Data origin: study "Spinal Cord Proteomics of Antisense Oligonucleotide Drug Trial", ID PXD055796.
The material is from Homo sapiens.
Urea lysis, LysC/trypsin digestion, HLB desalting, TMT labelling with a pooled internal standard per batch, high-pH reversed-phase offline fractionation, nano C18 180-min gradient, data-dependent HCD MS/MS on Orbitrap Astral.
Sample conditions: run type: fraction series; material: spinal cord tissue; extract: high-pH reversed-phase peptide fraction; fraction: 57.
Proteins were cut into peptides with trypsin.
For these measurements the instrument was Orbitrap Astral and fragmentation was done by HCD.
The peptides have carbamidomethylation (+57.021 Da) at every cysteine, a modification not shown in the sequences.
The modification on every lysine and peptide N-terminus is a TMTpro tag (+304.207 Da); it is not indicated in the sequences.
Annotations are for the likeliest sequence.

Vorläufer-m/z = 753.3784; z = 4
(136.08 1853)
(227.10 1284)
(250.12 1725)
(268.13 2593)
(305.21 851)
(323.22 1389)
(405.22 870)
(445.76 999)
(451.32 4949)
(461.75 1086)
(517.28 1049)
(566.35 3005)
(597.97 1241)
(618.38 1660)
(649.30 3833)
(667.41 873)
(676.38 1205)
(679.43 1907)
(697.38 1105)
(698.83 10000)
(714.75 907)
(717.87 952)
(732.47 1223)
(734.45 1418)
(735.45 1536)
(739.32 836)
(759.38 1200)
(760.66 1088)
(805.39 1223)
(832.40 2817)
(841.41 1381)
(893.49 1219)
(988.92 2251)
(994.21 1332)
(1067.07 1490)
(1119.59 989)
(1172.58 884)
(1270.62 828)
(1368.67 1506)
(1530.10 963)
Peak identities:
y1+: 451.32
y2+: 566.35
y3+: 679.43
y10++: 759.38
b8++: 649.30
b9++: 698.83
b12++: 841.41
b12-H2O++: 832.40
imm. Y: 136.08
whole tag: 305.21
Proposed peptides:
1. RNEDEEGYVPTSYVEVCLDK: 0.90
Mods: only the fixed ones | Calculated mass: 3009.4887 Da | Explained intensity: 46% | Bonds covered: 7 of 19 | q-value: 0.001 | Order not shown by the fragments: R1-Y8, T11-S12, Y13-C17